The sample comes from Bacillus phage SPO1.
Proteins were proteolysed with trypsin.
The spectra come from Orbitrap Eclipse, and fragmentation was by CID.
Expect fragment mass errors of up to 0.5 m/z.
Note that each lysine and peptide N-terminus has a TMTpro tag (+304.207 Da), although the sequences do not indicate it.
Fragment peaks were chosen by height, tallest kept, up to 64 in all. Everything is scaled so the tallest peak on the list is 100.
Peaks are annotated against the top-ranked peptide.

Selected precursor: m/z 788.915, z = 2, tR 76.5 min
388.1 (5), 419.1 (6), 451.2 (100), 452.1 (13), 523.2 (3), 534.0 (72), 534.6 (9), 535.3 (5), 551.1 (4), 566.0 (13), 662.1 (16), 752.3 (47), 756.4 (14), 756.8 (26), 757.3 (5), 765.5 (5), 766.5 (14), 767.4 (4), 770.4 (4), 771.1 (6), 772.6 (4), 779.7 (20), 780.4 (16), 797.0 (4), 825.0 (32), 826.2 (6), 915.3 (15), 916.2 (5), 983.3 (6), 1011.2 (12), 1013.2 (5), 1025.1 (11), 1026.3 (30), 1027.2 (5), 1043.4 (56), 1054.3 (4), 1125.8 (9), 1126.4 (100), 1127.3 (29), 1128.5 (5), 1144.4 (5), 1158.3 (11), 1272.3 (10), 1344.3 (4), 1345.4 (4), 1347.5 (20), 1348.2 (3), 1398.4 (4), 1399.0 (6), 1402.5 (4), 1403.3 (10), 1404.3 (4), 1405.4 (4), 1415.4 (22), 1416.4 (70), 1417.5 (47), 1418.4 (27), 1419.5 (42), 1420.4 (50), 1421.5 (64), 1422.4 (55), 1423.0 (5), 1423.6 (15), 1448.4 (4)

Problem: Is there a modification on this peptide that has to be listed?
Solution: No, there is none to report.

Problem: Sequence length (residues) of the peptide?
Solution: Length: 7 residues.

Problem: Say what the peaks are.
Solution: [(451.2, "y1+ +K"), (566.0, "y2+ +D"), (752.3, "y3+ +W"), (915.3, "y4+ +Y"), (1043.4, "y5+ +Q"), (1158.3, "y6+ +D"), (419.1, "b1+ +N"), (534.0, "b2+ +D"), (662.1, "b3+ +Q"), (1126.4, "b6+ +YWD"), (983.3, "a5+"), (779.7, "precursor-H2O++"), (452.1, "y1+ isotope"), (916.2, "y4+ isotope"), (1127.3, "b6+ isotope")]

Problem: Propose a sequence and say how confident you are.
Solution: NDQYWDK (near certain)

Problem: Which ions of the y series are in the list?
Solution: y1, y2, y3, y4, y5 and y6.

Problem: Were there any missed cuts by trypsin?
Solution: There are none.